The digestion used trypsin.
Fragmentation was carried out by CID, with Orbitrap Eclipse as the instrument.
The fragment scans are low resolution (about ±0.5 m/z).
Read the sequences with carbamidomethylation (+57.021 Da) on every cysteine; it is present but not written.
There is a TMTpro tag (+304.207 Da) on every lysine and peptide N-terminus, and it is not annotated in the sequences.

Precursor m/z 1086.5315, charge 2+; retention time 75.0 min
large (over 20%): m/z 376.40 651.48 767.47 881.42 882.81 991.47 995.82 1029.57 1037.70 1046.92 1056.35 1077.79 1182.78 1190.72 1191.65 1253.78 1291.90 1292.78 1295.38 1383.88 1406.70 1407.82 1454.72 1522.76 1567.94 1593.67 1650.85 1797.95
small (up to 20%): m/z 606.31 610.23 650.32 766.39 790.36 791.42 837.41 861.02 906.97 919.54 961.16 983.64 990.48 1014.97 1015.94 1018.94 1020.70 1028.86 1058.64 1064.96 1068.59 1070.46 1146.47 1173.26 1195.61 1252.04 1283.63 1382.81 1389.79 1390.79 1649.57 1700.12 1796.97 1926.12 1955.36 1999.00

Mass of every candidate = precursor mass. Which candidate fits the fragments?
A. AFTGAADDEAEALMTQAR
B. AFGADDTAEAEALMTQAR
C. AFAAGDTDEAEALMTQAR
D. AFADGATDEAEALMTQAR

AFGADDTAEAEALMTQAR, candidate B. Count the b and y ions that match: 10 for A, 16 for B, 11 for C and 13 for D.

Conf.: high, 99%
Fragment matches: {"b1": 376.40, "y5": 606.31, "b4": 651.48, "b5": 766.39, "y7": 790.36, "b6": 881.42, "y8": 919.54, "y9": 990.48, "parent-H2O++": 1077.79, "b9": 1182.78, "y11": 1190.72, "y11 isotope": 1191.65, "b10": 1253.78, "y12": 1291.90, "b11": 1382.81, "y13-NH3": 1389.79, "y13-NH3 isotope": 1390.79, "y13": 1406.70, "y17": 1796.97}